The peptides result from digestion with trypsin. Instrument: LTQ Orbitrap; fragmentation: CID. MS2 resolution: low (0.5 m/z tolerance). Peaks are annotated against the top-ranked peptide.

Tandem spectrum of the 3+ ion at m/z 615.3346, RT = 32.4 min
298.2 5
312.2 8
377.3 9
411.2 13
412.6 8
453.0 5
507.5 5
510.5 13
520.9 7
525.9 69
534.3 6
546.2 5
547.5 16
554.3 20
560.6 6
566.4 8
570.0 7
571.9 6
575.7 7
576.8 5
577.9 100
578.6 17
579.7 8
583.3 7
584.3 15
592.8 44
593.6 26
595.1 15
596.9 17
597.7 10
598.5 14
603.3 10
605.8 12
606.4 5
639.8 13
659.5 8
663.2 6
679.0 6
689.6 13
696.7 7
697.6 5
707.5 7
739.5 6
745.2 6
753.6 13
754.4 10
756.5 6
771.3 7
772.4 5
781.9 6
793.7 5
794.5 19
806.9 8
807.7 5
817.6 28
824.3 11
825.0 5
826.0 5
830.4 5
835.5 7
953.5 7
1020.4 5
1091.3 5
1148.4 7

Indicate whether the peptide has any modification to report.
Nope.

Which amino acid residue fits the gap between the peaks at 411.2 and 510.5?
The gap amounts to 99.3; the matching residue is valine (V) at residue mass 99.1.

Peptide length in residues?
17 residues.

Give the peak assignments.
y2 +HR 312.2, y3 +V 411.2, y4 +V 510.5, y6++ +GW 377.3, y7 +A 824.3, y8 +E 953.5, y9++ +P 525.9, y10++ +D 583.3, y11++ +I 639.8, y12++ +V 689.6, y14++ +GQ 781.9, y15++ +A 817.6, y16+++ +P 577.9, b6 566.4, b8 +ID 794.5, b16++ 835.5, y6 or y13++ 753.6

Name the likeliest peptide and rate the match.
{"IPAGQVIDPEAGWVVHR": 0.99}

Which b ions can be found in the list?
b6, b8 and b16.

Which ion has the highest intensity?
At m/z 577.9 the ion is y16+++, which denotes the last 16 residues (PAGQVIDPEAGWVVHR), charge 3+.

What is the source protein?
Chaperone protein DNAJ, putative (Tb10.70.5440, Q38C15), residues 293 to 309.

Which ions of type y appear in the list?
y2, y3, y4, y6, y7, y8, y9, y10, y11, y12, y14, y15 and y16.